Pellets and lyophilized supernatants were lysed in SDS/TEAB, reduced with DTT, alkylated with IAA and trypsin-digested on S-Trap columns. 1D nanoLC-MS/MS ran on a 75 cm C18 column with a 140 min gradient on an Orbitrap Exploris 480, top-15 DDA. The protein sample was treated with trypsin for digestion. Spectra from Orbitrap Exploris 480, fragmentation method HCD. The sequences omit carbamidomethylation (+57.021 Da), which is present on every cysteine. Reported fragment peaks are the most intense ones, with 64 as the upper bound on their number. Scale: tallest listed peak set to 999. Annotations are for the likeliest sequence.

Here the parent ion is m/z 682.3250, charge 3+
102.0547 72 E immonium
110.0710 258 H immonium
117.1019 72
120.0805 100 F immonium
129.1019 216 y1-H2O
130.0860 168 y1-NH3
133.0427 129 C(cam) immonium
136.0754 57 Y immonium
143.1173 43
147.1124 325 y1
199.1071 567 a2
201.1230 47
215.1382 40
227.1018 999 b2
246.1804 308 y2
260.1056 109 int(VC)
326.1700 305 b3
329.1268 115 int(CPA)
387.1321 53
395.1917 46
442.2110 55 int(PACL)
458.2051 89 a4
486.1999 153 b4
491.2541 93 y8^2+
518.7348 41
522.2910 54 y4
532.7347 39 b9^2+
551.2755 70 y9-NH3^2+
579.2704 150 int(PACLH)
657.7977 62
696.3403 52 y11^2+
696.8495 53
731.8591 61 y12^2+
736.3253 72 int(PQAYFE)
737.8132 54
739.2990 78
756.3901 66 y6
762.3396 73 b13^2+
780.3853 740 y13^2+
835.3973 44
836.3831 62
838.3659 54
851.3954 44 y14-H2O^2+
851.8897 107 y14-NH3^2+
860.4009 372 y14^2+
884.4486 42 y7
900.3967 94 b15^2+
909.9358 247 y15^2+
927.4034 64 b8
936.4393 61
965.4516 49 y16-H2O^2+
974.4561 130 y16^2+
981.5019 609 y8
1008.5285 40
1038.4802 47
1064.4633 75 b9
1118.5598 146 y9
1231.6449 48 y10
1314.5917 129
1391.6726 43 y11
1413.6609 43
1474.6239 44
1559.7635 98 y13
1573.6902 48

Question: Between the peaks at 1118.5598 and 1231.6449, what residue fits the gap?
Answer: They sit 113.0851 apart, and that matches leucine or isoleucine (L/I) (residue mass 113.0841).

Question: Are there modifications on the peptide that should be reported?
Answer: No modification to report.

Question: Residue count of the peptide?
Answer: Residue count: 17.

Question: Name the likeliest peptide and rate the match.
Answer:
1. PEVCPACLHPQAYFEVK	0.99